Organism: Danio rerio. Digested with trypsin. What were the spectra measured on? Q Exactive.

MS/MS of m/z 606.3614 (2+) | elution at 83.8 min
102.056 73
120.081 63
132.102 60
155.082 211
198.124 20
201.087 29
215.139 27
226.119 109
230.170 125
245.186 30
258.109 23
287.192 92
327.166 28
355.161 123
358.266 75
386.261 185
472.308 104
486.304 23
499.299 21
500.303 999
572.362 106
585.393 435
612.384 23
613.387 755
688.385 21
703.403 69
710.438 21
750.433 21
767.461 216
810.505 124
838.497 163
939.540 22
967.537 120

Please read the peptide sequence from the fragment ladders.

Precursor m/z 606.3614, charge 2+, neutral mass 1210.708 Da.

We read the b series from the N-terminus, starting from a proton (1.007):
b1 287.192: +286.185 = G with the terminal +229.16
b2 386.261: +99.069 = V
b3 500.303: +114.042 = N
b4 613.387: +113.084 = L/I
b5 710.438: +97.051 = P
b6 767.461: +57.023 = G
b7 838.497: +71.036 = A
b8 967.537: +129.040 = E
Whole peptide (MH+, less water) minus the last b ion: 226.17 = perhaps L/I + L/I

That gives (tmt)-GVNLPGAE[gap 226.17]; these steps do not settle the rest. Read L as L or I.

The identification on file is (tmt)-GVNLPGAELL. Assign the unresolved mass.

LL weighs 226.168, for the gap of 226.17.
The whole peptide comes to 1210.712 Da, against 1210.708 measured.

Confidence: almost certain
Fragment ions: y1 = 132.102 | y2 = 245.186 | b1 = 287.192 | b2 = 386.261 | b3 = 500.303 | b4 = 613.387 | b5 = 710.438 | b6 = 767.461 | b7 = 838.497 | b8 = 967.537 | b6-NH3 = 750.433 | a2 = 358.266 | a3 = 472.308 | a4 = 585.393 | a7 = 810.505 | a8 = 939.540 | internal-PG = 155.082 | internal-AE = 201.087 | internal-PGA = 226.119 | internal-GAE = 258.109 | internal-PGAE = 355.161 | E immonium = 102.056 | whole tag = 230.170